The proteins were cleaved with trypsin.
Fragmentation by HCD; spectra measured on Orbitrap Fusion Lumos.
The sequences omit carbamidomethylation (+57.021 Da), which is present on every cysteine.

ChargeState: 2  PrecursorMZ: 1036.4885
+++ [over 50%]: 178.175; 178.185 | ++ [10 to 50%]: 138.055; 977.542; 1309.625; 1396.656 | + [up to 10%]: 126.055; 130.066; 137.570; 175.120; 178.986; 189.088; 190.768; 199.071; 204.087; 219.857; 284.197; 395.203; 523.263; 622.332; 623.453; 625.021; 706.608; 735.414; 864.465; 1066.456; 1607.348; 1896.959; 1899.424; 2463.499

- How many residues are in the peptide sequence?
  Its length is 20 residues.

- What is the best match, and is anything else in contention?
  TSEGSTLSGCDIELVGAGYR
Reliability: 99%
Lower-ranked matches: none close

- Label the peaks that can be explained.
  175.120 [y1]; 189.088 [b2]; 395.203 [y3]; 523.263 [y5]; 622.332 [y6]; 735.414 [y7]; 864.465 [y8]; 977.542 [y9]; 1309.625 [y12]; 1396.656 [y13]

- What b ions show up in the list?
  b2.

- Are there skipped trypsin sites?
  Zero.

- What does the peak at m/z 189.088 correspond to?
  The ion b2 accounts for m/z 189.088: the first 2 residues (TS), charge 1+.

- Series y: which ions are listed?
  y1, y3, y5, y6, y7, y8, y9, y12 and y13.